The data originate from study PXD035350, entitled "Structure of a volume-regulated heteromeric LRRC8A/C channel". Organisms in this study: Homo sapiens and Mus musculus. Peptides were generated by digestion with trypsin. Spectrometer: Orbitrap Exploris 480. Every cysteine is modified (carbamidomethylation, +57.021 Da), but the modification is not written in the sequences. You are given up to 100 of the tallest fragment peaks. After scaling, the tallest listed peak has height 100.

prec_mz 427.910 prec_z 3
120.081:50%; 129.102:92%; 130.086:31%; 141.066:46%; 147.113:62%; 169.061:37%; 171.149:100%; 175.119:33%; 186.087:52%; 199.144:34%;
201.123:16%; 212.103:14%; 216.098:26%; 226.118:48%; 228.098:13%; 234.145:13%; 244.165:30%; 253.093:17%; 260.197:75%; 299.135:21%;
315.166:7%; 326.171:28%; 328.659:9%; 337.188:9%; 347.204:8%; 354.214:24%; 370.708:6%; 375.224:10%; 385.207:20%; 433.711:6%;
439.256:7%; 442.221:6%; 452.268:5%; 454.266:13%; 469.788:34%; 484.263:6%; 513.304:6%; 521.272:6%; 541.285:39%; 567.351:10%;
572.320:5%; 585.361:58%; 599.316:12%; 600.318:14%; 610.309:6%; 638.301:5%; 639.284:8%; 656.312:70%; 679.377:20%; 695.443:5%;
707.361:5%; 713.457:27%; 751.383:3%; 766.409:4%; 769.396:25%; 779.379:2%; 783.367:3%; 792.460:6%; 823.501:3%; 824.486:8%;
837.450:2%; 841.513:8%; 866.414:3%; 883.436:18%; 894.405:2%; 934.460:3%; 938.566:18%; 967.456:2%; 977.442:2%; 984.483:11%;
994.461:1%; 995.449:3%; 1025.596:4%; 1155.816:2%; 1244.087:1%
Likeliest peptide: ANASPQKPLDLK - 0.99
PTMs: none; Chemical formula: C56H96N16O18; Monoisotopic mass: 1280.7089 Da; Matched intensity: 44%; Bond coverage: 9 of 11; Protein: Nuclear receptor corepressor 2 (NCOR2, Q9Y618); Position in protein: 953-964; Measured neutral mass: 1280.708 Da
Fragment assignments: 129.102 y1-H2O | 260.197 y2 | 147.113 y1 | 585.361 y5 | 186.087 b2 | 169.061 b2-NH3 | 469.788 y8(2+) | 130.086 y1-NH3 | 326.171 int PLD | 713.457 y6 | 354.214 int PQK | 679.377 int PQKPLD | 938.566 y8 | 454.266 int KPLD | 375.224 y3 | 567.351 y5-H2O | 824.486 y7-NH3 | 841.513 y7 | 439.256 int PLDL | 513.304 y9(2+) | 695.443 y6-H2O | 1025.596 y9 | 823.501 y7-H2O